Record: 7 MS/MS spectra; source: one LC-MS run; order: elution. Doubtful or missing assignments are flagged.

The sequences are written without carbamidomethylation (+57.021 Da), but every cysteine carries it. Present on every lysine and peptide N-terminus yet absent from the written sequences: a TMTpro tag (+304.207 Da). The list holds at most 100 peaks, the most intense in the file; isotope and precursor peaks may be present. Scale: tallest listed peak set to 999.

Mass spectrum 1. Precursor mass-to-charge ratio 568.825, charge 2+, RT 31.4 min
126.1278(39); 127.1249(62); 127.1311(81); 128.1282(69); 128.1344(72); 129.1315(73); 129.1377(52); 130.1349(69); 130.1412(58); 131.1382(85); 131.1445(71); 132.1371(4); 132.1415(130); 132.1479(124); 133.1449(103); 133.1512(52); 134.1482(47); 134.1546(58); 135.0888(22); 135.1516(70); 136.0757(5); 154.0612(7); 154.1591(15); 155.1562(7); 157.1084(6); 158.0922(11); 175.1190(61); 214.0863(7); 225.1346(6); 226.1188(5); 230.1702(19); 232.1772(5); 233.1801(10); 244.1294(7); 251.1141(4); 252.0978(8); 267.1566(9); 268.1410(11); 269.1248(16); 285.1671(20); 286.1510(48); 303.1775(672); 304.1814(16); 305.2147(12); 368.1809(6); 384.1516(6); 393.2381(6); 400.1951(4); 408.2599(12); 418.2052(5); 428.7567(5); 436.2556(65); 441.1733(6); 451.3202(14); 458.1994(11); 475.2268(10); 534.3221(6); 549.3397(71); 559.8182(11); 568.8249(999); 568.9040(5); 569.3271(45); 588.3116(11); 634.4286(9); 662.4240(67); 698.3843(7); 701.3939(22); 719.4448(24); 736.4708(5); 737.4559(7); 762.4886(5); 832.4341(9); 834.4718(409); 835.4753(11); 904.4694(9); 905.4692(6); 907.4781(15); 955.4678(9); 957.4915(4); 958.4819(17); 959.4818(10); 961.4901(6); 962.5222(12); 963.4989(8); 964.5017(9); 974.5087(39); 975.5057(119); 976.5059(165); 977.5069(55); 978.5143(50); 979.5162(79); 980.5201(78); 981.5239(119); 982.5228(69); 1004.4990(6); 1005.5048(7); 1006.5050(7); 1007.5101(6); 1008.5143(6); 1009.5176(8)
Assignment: MLIGDQR
ID confidence: confident
Alternatives: none close
Molecular formula: C42[13C]7H86N12[15N]2O14S
Matched intensity: 77%
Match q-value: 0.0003
Residues whose order the peaks leave open: none
Marked peaks:
126.13,tag reporter
127.12,tag reporter
127.13,tag reporter
128.13,tag reporter
128.13,tag reporter
129.13,tag reporter
129.14,tag reporter
130.13,tag reporter
130.14,tag reporter
131.14,tag reporter
131.14,tag reporter
132.14,tag reporter
132.14,tag reporter
132.15,tag reporter
133.14,tag reporter
133.15,tag reporter
134.15,tag reporter
134.15,tag reporter
135.15,tag reporter
157.11,y1-H2O
158.09,y1-NH3
175.12,y1
285.17,y2-H2O
286.15,y2-NH3
303.18,y2
304.18,y2 isotope
305.21,tag ion
400.20,y3-H2O
408.26,a1
418.21,y3
436.26,b1
458.20,y4-NH3
475.23,y4
549.34,b2
559.82,parent-H2O^2
568.82,parent^2
569.33,parent^2 isotope
588.31,y5
634.43,a3
662.42,b3
701.39,y6
719.44,b4
834.47,b5
835.48,b5 isotope
962.52,b6

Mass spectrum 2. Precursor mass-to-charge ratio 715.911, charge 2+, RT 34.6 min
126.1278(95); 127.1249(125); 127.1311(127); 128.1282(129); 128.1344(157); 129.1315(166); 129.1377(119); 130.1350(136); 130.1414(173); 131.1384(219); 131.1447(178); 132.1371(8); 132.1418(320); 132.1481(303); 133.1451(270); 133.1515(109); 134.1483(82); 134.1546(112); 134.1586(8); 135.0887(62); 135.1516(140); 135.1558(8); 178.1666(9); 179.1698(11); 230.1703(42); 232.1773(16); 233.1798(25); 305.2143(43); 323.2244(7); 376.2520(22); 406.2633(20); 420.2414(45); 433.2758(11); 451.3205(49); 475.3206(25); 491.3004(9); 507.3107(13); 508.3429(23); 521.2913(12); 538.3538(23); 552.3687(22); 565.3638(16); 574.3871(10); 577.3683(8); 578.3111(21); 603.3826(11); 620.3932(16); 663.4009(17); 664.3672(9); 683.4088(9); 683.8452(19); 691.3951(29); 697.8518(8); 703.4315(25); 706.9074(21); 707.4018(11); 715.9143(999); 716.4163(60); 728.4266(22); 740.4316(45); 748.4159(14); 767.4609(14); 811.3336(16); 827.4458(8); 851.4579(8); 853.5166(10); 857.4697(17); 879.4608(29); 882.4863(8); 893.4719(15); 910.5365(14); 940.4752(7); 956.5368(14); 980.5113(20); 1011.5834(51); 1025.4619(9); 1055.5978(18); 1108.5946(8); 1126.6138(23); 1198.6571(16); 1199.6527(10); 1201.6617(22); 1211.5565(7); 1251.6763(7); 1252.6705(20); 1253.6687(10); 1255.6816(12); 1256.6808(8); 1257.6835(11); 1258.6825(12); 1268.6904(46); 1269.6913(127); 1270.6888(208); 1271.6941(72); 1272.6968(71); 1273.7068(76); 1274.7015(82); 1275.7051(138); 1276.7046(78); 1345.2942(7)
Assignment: DTGIGMTK
ID confidence: confident
Alternatives: none close
Molecular formula: C49[13C]14H109N11[15N]4O19S
Matched intensity: 73%
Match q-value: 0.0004
Residues whose order the peaks leave open: none
Marked peaks:
126.13,tag reporter
127.12,tag reporter
127.13,tag reporter
128.13,tag reporter
128.13,tag reporter
129.13,tag reporter
129.14,tag reporter
130.14,tag reporter
130.14,tag reporter
131.14,tag reporter
131.14,tag reporter
132.14,tag reporter
132.14,tag reporter
132.15,tag reporter
133.15,tag reporter
133.15,tag reporter
134.15,tag reporter
134.15,tag reporter
134.16,tag reporter
135.15,tag reporter
135.16,tag reporter
305.21,tag ion
420.24,b1
451.32,y1
521.29,b2
552.37,y2
578.31,b3
663.40,a4
683.41,y3
691.40,b4
706.91,parent-H2O^2
715.91,parent^2
716.42,parent^2 isotope
740.43,y4
748.42,b5
851.46,a6
853.52,y5
879.46,b6
910.54,y6
980.51,b7
1011.58,y7

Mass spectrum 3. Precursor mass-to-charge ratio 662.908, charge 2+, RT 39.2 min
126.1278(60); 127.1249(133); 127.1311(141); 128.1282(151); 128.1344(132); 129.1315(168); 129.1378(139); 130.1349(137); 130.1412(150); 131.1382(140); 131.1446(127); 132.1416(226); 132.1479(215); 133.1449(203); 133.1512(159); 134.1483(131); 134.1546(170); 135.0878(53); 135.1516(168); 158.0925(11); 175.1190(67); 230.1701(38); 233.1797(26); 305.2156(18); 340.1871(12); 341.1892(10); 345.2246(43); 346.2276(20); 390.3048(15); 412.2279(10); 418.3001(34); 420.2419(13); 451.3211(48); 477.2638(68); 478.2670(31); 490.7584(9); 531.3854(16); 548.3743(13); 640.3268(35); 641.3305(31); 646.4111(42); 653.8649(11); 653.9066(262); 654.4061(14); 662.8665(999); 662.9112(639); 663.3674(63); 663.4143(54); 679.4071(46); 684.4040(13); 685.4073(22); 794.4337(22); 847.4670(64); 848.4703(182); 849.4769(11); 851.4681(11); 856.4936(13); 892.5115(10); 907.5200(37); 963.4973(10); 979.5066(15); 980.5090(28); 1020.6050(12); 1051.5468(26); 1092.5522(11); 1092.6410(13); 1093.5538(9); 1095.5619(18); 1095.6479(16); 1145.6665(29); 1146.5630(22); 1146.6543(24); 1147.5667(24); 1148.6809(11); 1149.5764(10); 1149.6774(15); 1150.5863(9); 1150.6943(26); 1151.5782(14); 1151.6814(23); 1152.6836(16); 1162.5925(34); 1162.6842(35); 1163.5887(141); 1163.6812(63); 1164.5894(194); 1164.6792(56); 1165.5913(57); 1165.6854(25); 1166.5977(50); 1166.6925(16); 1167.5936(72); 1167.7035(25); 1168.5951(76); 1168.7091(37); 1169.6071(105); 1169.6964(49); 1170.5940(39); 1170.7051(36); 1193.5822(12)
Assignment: LLDGGNK
ID confidence: likely
Alternatives: none close
Marked peaks:
126.13,tag reporter
127.12,tag reporter
127.13,tag reporter
128.13,tag reporter
128.13,tag reporter
129.13,tag reporter
129.14,tag reporter
130.13,tag reporter
130.14,tag reporter
131.14,tag reporter
131.14,tag reporter
132.14,tag reporter
132.15,tag reporter
133.14,tag reporter
133.15,tag reporter
134.15,tag reporter
134.15,tag reporter
135.15,tag reporter
305.22,tag ion
390.30,a1
418.30,b1
451.32,y1
531.39,b2
646.41,b3
653.91,parent-H2O^2
654.41,parent-H2O^2 isotope
662.91,parent^2
663.41,parent^2 isotope
679.41,y4
794.43,y5
856.49,b6-H2O
907.52,y6

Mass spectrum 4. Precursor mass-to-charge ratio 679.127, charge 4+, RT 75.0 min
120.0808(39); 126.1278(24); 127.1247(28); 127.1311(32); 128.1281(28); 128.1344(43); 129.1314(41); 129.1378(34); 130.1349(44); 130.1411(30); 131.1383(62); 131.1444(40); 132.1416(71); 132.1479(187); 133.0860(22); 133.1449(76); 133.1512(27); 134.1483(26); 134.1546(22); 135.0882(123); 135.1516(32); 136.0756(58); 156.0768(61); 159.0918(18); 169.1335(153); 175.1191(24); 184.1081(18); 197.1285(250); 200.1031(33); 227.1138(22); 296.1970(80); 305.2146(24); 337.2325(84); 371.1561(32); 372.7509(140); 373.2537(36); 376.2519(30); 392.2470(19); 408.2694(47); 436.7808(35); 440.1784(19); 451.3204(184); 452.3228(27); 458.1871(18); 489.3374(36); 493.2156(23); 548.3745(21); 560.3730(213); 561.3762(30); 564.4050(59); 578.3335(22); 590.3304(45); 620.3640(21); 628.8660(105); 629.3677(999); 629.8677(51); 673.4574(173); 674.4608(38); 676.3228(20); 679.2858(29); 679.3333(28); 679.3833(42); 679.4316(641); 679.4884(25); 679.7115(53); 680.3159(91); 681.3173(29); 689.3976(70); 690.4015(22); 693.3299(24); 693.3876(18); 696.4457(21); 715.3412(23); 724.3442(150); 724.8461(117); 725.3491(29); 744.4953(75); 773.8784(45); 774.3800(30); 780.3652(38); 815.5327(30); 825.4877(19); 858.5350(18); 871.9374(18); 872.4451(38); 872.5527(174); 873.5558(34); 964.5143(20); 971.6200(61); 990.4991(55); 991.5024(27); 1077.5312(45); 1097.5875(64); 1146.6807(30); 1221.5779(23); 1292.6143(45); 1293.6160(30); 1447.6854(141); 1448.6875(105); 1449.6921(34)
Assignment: AIAIAAGVPVVPGTDSPISSLHEAH
ID confidence: confident
Alternatives: none close
Molecular formula: C115[13C]7H198N30[15N]2O37
Matched intensity: 42%
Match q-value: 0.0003
Residues whose order the peaks leave open: P9-V10, P12-D15, P17-I18, S20-L21, H22-E23
Marked peaks:
126.13,tag reporter
127.12,tag reporter
127.13,tag reporter
128.13,tag reporter
128.13,tag reporter
129.13,tag reporter
129.14,tag reporter
130.13,tag reporter
130.14,tag reporter
131.14,tag reporter
131.14,tag reporter
132.14,tag reporter
132.15,tag reporter
133.14,tag reporter
133.15,tag reporter
134.15,tag reporter
134.15,tag reporter
135.15,tag reporter
156.08,y1
200.10,internal AAG
227.11,y2
296.20,internal VPV
305.21,tag ion
371.16,internal PGTD
376.25,b1
458.19,internal PGTDS
489.34,b2
493.22,y4
560.37,b3
561.38,b3 isotope
673.46,b4
674.46,b4 isotope
693.33,y6
715.34,y14-H2O^2
724.34,y14^2
724.85,y14^2 isotope
725.35,y14^2 2nd isotope
744.50,b5
773.88,y15^2
774.38,y15^2 isotope
780.37,y7
815.53,b6
871.94,y17^2
872.55,b7
873.56,b7 isotope
971.62,b8
990.50,y9
991.50,y9 isotope
1077.53,y10
1447.69,y14
1448.69,y14 isotope
1449.69,y14 2nd isotope

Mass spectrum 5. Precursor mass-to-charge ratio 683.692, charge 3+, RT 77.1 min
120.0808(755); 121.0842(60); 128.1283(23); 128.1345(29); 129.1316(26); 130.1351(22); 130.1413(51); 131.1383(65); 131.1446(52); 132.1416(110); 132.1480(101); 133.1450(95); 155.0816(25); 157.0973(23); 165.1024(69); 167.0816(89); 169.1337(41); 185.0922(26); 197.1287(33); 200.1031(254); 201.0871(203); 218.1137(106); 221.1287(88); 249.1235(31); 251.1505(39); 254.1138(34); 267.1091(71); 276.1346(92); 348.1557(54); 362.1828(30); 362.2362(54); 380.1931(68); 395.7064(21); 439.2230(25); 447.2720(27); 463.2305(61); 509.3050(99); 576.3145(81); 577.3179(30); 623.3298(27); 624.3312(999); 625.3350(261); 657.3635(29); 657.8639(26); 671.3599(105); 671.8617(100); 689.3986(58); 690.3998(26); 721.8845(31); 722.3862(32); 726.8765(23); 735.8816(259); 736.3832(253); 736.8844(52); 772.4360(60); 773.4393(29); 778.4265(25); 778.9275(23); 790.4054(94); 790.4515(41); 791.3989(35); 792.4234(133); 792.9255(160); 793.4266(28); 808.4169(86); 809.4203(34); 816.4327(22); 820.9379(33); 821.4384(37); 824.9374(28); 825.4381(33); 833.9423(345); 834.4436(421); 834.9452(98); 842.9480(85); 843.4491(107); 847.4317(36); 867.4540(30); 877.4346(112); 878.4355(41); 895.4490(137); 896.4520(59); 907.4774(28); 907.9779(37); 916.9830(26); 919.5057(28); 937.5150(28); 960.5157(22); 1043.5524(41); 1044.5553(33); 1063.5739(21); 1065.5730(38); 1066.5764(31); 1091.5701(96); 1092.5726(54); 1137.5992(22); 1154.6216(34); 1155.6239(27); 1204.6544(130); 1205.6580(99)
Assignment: GFDPSSPVLHELTFQA
ID confidence: confident
Alternatives: none close
Molecular formula: C88[13C]7H142N20[15N]2O28
Matched intensity: 88%
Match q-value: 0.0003
Residues whose order the peaks leave open: P4-S5, P7-V8, Q15-A16
Marked peaks:
120.08,immonium F
121.08,immonium F isotope
128.13,tag reporter
128.13,tag reporter
129.13,tag reporter
130.14,tag reporter
130.14,tag reporter
131.14,tag reporter
131.14,tag reporter
132.14,tag reporter
132.15,tag reporter
133.15,tag reporter
157.10,internal PS-CO
167.08,internal PS-H2O
169.13,internal PV-CO
185.09,internal PS
197.13,internal PV
200.10,y2-H2O
201.09,y2-NH3
218.11,y2
221.13,internal TF-CO
249.12,internal TF
251.15,internal LH
267.11,internal HE
276.13,internal FQ
348.16,y3-NH3
362.18,internal LHE-H2O
362.24,b1
380.19,internal LHE
447.27,internal PVLH
509.31,b2
576.31,internal PVLHE
577.32,internal PVLHE isotope
624.33,b3
625.34,b3 isotope
671.36,b10^2
671.86,b10^2 isotope
689.40,internal PVLHEL
690.40,internal PVLHEL isotope
726.88,b11-H2O^2
735.88,b11^2
736.38,b11^2 isotope
736.88,b11^2 2nd isotope
790.41,b5-H2O
792.42,b12^2
792.93,b12^2 isotope
793.43,b12^2 2nd isotope
808.42,b5
809.42,b5 isotope
833.94,b13-H2O^2
834.44,b13-H2O^2 isotope
834.95,b13-H2O^2 2nd isotope
842.95,b13^2
843.45,b13^2 isotope
867.45,a6
877.43,b6-H2O
878.44,b6-H2O isotope
895.45,b6
896.45,b6 isotope
907.48,b14-H2O^2
907.98,b14-H2O^2 isotope
1063.57,a8
1091.57,b8
1092.57,b8 isotope
1137.60,y10-NH3
1154.62,y10
1155.62,y10 isotope
1204.65,b9
1205.66,b9 isotope

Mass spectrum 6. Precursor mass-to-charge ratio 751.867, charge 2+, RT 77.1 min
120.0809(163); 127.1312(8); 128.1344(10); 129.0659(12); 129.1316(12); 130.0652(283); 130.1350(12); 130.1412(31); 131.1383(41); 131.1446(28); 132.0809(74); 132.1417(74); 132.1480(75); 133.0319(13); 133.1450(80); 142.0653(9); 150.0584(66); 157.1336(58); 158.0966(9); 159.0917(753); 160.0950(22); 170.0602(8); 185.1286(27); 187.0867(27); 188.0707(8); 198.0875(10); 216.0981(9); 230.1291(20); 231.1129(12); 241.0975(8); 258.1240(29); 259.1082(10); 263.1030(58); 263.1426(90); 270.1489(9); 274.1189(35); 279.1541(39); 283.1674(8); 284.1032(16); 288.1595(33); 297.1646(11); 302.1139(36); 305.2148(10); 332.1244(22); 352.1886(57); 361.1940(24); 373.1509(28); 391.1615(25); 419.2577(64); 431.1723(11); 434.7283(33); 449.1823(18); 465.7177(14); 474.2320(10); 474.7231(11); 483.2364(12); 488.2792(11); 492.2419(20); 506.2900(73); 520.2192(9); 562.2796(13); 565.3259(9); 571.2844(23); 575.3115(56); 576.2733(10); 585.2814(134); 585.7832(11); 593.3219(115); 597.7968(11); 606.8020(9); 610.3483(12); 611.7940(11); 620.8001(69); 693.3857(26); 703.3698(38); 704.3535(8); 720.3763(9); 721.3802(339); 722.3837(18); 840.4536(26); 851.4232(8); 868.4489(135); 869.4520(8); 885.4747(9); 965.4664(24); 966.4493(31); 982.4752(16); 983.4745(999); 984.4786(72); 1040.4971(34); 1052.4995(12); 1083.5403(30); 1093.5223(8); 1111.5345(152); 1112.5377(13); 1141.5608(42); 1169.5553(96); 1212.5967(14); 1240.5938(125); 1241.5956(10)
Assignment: NSSQFDWALM
ID confidence: confident
Alternatives: none close
Molecular formula: C61[13C]7H100N14[15N]2O20S
Matched intensity: 75%
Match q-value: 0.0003
Residues whose order the peaks leave open: none
Marked peaks:
120.08,immonium F
127.13,tag reporter
128.13,tag reporter
129.13,tag reporter
130.14,tag reporter
130.14,tag reporter
131.14,tag reporter
131.14,tag reporter
132.14,tag reporter
132.15,tag reporter
133.15,tag reporter
150.06,y1
157.13,internal AL-CO
159.09,immonium W
160.10,immonium W isotope
185.13,internal AL
198.09,internal SQ-H2O
216.10,internal SQ
230.13,internal WA-CO
258.12,internal WA
263.10,internal FD
263.14,y2
274.12,internal DW-CO
302.11,internal DW
305.21,tag ion
373.15,internal DWA
391.16,internal QFD
419.26,b1
449.18,internal FDW
488.28,b2-H2O
506.29,b2
520.22,internal FDWA
565.33,a3
575.31,b3-H2O
593.32,b3
693.39,a4
703.37,b4-H2O
704.35,b4-NH3
721.38,b4
722.38,b4 isotope
840.45,a5
851.42,b5-NH3
868.45,b5
869.45,b5 isotope
965.47,b6-H2O
966.45,b6-NH3
983.47,b6
984.48,b6 isotope
1141.56,a7
1169.56,b7
1212.60,a8
1240.59,b8
1241.60,b8 isotope

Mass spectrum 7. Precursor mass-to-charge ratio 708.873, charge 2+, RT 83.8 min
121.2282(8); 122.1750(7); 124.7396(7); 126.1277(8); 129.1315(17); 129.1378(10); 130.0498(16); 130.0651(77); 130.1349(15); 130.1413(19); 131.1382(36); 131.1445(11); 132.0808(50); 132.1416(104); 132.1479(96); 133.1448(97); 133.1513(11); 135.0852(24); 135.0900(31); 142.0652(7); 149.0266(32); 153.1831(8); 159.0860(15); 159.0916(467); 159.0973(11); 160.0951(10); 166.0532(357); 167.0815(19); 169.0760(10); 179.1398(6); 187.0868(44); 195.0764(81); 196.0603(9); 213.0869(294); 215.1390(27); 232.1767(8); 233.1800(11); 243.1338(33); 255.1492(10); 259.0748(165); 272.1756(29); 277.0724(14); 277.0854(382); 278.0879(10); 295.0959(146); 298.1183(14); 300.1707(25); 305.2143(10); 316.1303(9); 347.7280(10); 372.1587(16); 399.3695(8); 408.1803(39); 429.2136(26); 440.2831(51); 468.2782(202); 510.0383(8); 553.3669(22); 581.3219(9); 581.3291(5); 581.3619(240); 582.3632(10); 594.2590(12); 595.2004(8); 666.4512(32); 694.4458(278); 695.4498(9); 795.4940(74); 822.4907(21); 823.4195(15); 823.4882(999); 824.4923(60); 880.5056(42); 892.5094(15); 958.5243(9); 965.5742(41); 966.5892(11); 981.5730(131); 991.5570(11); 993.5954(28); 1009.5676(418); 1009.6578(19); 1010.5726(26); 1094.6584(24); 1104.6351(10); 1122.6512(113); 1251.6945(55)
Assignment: YLLEWIEM(+15.99)
ID confidence: confident
Alternatives: none close
Molecular formula: C61[13C]7H102N10[15N]2O18S
Matched intensity: 80%
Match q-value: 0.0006
Residues whose order the peaks leave open: none
Marked peaks:
126.13,tag reporter
129.13,tag reporter
129.14,tag reporter
130.13,tag reporter
130.14,tag reporter
131.14,tag reporter
131.14,tag reporter
132.14,tag reporter
132.15,tag reporter
133.14,tag reporter
133.15,tag reporter
159.09,immonium W
160.10,immonium W isotope
166.05,y1
215.14,internal LE-CO
243.13,internal LE
272.18,internal WI-CO
277.09,y2-H2O
278.09,y2-H2O isotope
295.10,y2
298.12,internal EW-H2O
300.17,internal WI
305.21,tag ion
316.13,internal EW
408.18,y3
429.21,internal LEW
440.28,a1
468.28,b1
553.37,a2
581.36,b2
582.36,b2 isotope
594.26,y4
666.45,a3
694.45,b3
695.45,b3 isotope
795.49,a4
823.49,b4
824.49,b4 isotope
981.57,a5
991.56,b5-H2O
1009.57,b5
1010.57,b5 isotope
1094.66,a6
1104.64,b6-H2O
1122.65,b6
1251.69,b7

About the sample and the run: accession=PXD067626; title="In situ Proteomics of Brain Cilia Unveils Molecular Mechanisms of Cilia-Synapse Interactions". This one is from Mus musculus. Proximity biotinylation with an Arl13b-TurboID knock-in mouse was used to map the proteome of primary cilia in brain and compare it with kidney cilia. Streptavidin-enriched biotinylated proteins from TurboID and control tissues were quantified by multiplexed TMTpro proteomics after high-pH fractionation. Experimental condition: extract: streptavidin-enriched biotinylated proteins; fraction: fraction 6. The sample was digested using trypsin. Fragmentation | HCD.